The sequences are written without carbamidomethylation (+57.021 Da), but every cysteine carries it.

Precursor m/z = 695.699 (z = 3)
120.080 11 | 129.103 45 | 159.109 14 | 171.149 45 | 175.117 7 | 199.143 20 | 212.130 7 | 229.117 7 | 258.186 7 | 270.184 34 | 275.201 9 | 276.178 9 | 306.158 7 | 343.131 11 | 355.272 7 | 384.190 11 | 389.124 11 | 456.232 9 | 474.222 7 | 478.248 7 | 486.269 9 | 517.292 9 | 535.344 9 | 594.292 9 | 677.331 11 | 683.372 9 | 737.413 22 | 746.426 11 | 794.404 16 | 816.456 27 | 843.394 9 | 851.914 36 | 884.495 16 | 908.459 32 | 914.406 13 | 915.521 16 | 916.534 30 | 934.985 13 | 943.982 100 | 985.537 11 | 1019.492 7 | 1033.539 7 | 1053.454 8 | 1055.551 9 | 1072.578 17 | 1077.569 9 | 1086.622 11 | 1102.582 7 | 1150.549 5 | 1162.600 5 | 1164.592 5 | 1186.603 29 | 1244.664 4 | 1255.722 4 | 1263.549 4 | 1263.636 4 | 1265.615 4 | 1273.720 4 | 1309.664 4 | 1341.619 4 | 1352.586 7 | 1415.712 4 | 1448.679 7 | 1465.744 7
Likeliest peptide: VVALDGDTKNSTFSDIFKK
Confidence: near certain
Modifications: none; Molecular formula: C93H149N23O31; Calculated mass: 2084.0790 Da; Cleavages seen: 9 of 18; Observed mass: 2084.075 Da; Order not shown by the fragments: G6-K9, S14-K19
Annotation: 737.413 [y_6+], 884.495 [y_7+], 985.537 [y_8+], 1072.578 [y_9+], 1186.603 [y_10+], 794.404 [y_14++], 851.914 [y_15++], 908.459 [y_16++], 943.982 [y_17++], 199.143 [b_2+], 270.184 [b_3+], 129.103 [y_1-H2O+], 258.186 [y_2-NH3+], 1055.551 [y_9-NH3+], 843.394 [y_15-NH3++], 934.985 [y_17-H2O++], 171.149 [a_2+], 229.117 [LD internal], 120.080 [immonium F]

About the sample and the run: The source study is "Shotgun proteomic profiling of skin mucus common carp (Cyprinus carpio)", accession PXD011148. Taxonomy: Cyprinus carpio. Sample conditions: material: skin mucus; treatment: Ichthyophthirius multifiliis exposure by cohabitation; time: 1 day post-exposure; group: exposed 1 day. Proteins were digested with trypsin. Recorded on TripleTOF 5600.